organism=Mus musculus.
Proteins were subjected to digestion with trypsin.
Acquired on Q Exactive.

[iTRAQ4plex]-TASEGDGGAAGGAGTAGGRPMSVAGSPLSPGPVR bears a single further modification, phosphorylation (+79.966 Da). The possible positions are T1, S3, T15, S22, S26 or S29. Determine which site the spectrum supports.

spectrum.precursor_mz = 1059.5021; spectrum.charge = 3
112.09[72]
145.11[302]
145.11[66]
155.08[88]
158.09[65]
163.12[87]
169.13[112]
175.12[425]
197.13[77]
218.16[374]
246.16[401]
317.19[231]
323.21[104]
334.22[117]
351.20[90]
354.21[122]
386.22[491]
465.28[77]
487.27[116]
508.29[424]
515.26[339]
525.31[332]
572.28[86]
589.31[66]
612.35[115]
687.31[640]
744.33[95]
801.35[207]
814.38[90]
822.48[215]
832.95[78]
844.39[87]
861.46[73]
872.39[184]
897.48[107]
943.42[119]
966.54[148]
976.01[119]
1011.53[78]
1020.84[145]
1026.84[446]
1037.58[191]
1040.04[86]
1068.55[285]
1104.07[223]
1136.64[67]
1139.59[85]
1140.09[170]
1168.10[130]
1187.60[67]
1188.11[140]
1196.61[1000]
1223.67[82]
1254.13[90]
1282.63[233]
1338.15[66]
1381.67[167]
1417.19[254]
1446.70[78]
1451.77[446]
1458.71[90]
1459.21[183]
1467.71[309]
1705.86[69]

Placement on S3 fits b1 at 246.16 and b2 at 317.19; placement on T1 does not. The site that agrees with y24++ at 1068.55, y28++ at 1196.61 and y30++ at 1282.63 is S3 and not T15. The observation of y24++ at 1068.55, y28++ at 1196.61 and y15 at 1451.77 is consistent with S3 and inconsistent with S22. [iTRAQ4plex]-TAS[Phospho]EGDGGAAGGAGTAGGRPMSVAGSPLSPGPVR, with S3 as the site.

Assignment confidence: 0.99
Explained peaks:
| m/z | ion |
|---|---|
| 1196.61 | y28++ |
| 687.31 | b6-H3PO4 |
| 386.22 | b3-H3PO4 |
| 1026.84 | p-H3PO4+++ |
| 1451.77 | y15 |
| 175.12 | y1 |
| 508.29 | y5-NH3 |
| 246.16 | b1 |
| 218.16 | a1 |
| 515.26 | b4-H3PO4 |
| 525.31 | y5 |
| 145.11 | intact tag |
| 1068.55 | y24++ |
| 1417.19 | y33-H3PO4++ |
| 1282.63 | y30++ |
| 317.19 | b2 |
| 1104.07 | y25++ |
| 822.48 | y8 |
| 801.35 | b8-H3PO4 |
| 1037.58 | y11 |
| 872.39 | b9-H3PO4 |
| 1140.09 | y26++ M+1 |
| 1381.67 | y32-H3PO4++ |
| 966.54 | y10 |
| 1188.11 | y28-NH3++ |
| 1168.10 | y27++ |
| 354.21 | y3-NH3 |
| 976.01 | y21++ |
| 943.42 | b10-H3PO4 |
| 612.35 | y6 |
| 169.13 | int(PV-CO) |
| 744.33 | b7-H3PO4 |
| 351.20 | int(PGPV) |
| 814.38 | b19-H3PO4++ |
| 1254.13 | y29++ |
| 155.08 | int(PG) |
| 1040.04 | y23++ |
| 572.28 | b5-H3PO4 |
| 1139.59 | y26++ |
| 1223.67 | y13 |
| 1011.53 | y22++ |
| 832.95 | y17++ |
| 197.13 | int(PV) |
| 861.46 | y18++ |
| 112.09 | R-NH3 immonium |
| 1187.60 | y28-H2O++ |
| 1136.64 | y12 |
| 1338.15 | y31-H2O++ |
| 158.09 | y1-NH3 |